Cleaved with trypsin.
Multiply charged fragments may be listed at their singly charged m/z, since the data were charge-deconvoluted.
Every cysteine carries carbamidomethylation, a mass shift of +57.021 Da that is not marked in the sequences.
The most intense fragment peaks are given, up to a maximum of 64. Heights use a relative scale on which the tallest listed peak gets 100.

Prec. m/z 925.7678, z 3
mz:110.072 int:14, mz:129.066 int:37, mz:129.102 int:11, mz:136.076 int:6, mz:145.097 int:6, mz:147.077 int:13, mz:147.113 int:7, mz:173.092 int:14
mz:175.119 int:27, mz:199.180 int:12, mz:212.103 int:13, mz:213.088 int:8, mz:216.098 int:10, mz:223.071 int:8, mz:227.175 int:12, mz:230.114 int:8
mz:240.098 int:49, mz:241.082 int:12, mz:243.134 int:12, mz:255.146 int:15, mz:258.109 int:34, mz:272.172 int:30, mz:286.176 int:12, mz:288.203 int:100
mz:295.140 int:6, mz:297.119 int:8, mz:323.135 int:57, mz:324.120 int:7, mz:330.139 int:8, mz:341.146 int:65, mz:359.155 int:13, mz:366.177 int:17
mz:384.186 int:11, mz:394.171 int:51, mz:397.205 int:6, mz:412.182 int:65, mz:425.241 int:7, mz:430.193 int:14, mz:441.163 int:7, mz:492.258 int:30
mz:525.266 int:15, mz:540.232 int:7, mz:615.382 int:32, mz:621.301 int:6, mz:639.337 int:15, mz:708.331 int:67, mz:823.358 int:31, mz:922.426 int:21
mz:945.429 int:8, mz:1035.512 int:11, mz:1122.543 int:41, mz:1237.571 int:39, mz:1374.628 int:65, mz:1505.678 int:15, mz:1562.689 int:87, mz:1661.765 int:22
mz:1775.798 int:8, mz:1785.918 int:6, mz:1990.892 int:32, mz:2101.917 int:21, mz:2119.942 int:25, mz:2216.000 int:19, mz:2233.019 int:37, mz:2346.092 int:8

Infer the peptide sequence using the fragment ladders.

With a charge of 3+, the precursor at m/z 925.7678 amounts to 2774.282 Da as a neutral molecule.

y ladder, read from the C-terminal end, beginning with water plus a proton (19.018):
y1 175.119: +156.101 = R
y2 272.172: +97.053 = P
y4 492.258: +220.086 = a gap that could be G + Y
y5 621.301: +129.043 = E
y6 708.331: +87.030 = S
y7 823.358: +115.027 = D
y8 922.426: +99.068 = V
y9 1035.512: +113.086 = L/I
y10 1122.543: +87.031 = S
y11 1237.571: +115.028 = D
y12 1374.628: +137.057 = H
y13 1505.678: +131.050 = M
y14 1562.689: +57.011 = G
y15 1661.765: +99.076 = V
y16 1775.798: +114.033 = N
y18 1990.892: +215.094 = a gap that could be N + T, or Q + S
y19 2119.942: +129.050 = E
y20 2233.019: +113.077 = L/I
y21 2346.092: +113.073 = L/I
The last y ion falls 429.20 short of MH+, which corresponds to a gap, not read here

b ladder from the N-terminus, baseline proton = 1.007:
b2 258.109: +257.102 = a gap that could be A + W, or C(+57.02) + P, or E + Q
b3 359.155: +101.046 = T
b4 430.193: +71.038 = A

That gives {257.102}TALLE{215.094}NVGMHDSLVDSE{220.086}PR; these steps do not settle the rest. Read L as L or I.

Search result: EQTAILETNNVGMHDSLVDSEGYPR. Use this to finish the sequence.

Gap 257.102 -> EQ (257.101)
Gap 215.094 -> TN (215.091)
Gap 220.086 -> GY (220.085)
Its calculated mass is 2774.282 Da, and the precursor gives 2774.282.

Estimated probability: 99%
Fragment annotation: immonium H = 110.072; immonium Y = 136.076; internal TA-CO = 145.097; internal TA = 173.092; y1 = 175.119; internal IL-CO = 199.180; internal TN = 216.098; internal IL = 227.175; a2 = 230.114; b2-H2O = 240.098; b2-NH3 = 241.082; internal LE = 243.134; y2-NH3 = 255.146; b2 = 258.109; y2 = 272.172; internal TAI = 286.176; internal TNN = 330.139; b3-H2O = 341.146; b3 = 359.155; y7^2 = 412.182; b4 = 430.193; y4 = 492.258; b5-H2O = 525.266; y5 = 621.301; b6-NH3 = 639.337; y6 = 708.331; y7 = 823.358; y8 = 922.426; y17^2 = 945.429; y9 = 1035.512; y10 = 1122.543; y11 = 1237.571; y12 = 1374.628; y13 = 1505.678; y14 = 1562.689; y15 = 1661.765; y16 = 1775.798; y18 = 1990.892; y19-H2O = 2101.917; y19 = 2119.942; y20-NH3 = 2216.000; y20 = 2233.019; y21 = 2346.092